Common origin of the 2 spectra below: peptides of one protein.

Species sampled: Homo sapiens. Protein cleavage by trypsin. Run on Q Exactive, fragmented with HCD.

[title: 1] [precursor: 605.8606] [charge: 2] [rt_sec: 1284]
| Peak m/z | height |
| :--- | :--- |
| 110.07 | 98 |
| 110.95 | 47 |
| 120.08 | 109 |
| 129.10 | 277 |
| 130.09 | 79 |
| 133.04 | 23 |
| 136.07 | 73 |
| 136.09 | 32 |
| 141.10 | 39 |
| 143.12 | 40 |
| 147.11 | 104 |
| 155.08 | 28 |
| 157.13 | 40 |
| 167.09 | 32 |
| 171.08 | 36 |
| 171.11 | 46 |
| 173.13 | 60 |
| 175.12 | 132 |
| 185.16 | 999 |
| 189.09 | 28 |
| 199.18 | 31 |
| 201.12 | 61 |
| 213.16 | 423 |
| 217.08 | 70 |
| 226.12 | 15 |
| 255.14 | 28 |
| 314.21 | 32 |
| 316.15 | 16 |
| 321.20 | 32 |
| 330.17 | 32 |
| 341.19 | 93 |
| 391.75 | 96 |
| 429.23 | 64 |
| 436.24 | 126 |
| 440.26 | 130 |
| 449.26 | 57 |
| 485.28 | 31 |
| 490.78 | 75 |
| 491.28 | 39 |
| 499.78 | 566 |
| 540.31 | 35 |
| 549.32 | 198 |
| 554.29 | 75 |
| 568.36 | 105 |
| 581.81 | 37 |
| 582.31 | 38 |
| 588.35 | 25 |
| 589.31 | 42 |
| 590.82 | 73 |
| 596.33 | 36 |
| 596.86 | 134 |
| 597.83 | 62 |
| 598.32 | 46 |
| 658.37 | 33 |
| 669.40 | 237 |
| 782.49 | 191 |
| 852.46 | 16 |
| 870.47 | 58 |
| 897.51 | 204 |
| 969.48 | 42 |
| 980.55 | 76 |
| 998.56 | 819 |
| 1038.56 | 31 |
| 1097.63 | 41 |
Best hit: LVTDLTKVH(+57.02)K
Assignment confidence: 90%
Alternatives: none close
Interpreted peaks: imm H (110.07), y1-H2O (129.10), y1-NH3 (130.09), y1 (147.11), internal-VT-CO (173.13), a2 (185.16), internal-TD-CO (189.09), internal-VT (201.12), b2 (213.16), internal-TD (217.08), b3 (314.21), internal-VTD (316.15), internal-TDL (330.17), y2 (341.19), y6++ (391.75), b4 (429.23), y3 (440.26), y7++ (449.26), y8-H2O++ (490.78), y8-NH3++ (491.28), y8++ (499.78), y9-H2O++ (540.31), y9++ (549.32), y4 (568.36), prec-H2O++ (596.86), y5 (669.40), y6 (782.49), y7 (897.51), y8-H2O (980.55), y8 (998.56), y9 (1097.63)

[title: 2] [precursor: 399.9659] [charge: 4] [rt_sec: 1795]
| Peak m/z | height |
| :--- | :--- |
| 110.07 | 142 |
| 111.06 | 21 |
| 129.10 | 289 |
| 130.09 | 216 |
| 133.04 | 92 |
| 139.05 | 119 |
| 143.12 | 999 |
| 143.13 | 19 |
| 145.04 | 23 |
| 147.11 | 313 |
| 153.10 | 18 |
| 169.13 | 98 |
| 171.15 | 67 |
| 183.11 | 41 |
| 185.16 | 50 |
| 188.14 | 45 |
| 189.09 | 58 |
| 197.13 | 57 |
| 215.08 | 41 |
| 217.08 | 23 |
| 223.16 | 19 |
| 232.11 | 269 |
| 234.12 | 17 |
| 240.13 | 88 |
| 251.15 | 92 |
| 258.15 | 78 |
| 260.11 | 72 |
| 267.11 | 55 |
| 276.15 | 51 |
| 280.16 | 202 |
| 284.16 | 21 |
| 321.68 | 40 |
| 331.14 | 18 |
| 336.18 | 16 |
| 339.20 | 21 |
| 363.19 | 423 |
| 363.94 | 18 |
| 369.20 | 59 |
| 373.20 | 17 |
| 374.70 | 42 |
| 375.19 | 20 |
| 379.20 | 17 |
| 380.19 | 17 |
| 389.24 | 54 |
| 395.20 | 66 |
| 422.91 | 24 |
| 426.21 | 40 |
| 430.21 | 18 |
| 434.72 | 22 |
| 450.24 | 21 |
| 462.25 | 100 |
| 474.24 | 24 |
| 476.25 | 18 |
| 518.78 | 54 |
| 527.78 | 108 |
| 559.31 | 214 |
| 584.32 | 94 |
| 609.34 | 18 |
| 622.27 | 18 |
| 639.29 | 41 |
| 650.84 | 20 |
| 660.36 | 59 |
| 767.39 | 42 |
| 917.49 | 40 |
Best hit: (+57.02)-LC(+57.02)VLHEKTPVSEK
Assignment confidence: 90%
Alternatives: none close
Interpreted peaks: imm H (110.07), y1-H2O (129.10), y1-NH3 (130.09), imm C(cam) (133.04), a1 (143.12), y1 (147.11), internal-PV-CO (169.13), internal-SE-CO (189.09), internal-PV (197.13), internal-SE (217.08), internal-LH-CO (223.16), internal-C(+57.02)V-CO (232.11), internal-LH (251.15), y2-H2O (258.15), internal-C(+57.02)V (260.11), internal-HE (267.11), y2 (276.15), y5++ (280.16), internal-PVS (284.16), y6-H2O++ (321.68), b2 (331.14), y3 (363.19), b9+++ (379.20), internal-LHE (380.19), y11+++ (422.91), b3 (430.21), y8-H2O++ (450.24), y4 (462.25), y12+++ (476.25), y9-H2O++ (518.78), y9++ (527.78), y5 (559.31), y10++ (584.32), y6 (660.36), y8 (917.49)

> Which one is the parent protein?
Albumin (ALB, P02769, Bos taurus).

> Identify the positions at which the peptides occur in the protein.
LVTDLTKVHK (257-266), LCVLHEKTPVSEK (483-495).

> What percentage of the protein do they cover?
23 of 607 residues (4%).